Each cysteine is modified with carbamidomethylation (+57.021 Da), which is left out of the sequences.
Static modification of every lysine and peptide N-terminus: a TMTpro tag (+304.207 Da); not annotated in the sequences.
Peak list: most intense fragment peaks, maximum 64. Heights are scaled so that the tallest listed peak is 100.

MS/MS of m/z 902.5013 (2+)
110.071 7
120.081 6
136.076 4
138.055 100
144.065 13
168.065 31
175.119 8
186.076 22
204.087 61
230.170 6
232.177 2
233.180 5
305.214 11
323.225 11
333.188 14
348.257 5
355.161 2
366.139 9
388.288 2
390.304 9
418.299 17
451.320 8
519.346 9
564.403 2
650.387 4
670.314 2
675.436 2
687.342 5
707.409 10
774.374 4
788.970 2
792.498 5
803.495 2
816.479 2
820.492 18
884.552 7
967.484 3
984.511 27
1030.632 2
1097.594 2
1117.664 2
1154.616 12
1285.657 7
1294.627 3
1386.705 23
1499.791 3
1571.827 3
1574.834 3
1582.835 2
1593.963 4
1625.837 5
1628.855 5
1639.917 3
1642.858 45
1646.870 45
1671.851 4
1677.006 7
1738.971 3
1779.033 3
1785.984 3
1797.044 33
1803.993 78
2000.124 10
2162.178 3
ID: ITMGLPLSPAADSAR - 99%
Modified residues: only the fixed ones; Theoretical neutral mass: 1802.9885 Da; Intensity explained: 36%; Backbone bonds with an ion: 9 of 14; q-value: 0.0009; Protein match: WD repeat-containing protein 7 (Wdr7, Q9ERH3); Position in protein: 1237-1251; Protein's organism: Rattus norvegicus; Order not fixed by the main ion series: P6-L7, P9-D12, S13-A14
Ion assignments: y1 175.119, y3 333.188, y7 687.342, y8 774.374, y10 984.511, y11 1097.594, y12 1154.616, y13 1285.657, y14 1386.705, b1 418.299, b2 519.346, b3 650.387, b4 707.409, b5 820.492, b7 1030.632, b8 1117.664, y7-NH3 670.314, y10-NH3 967.484, a1 390.304, a5 792.498, parent 1803.993, int. PAAD 355.161, whole tag 305.214

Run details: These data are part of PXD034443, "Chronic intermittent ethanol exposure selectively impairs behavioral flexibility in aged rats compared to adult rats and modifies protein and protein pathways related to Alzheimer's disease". This sample is of Rattus norvegicus origin. Cleaved with trypsin. MS/MS acquired on Q Exactive HF.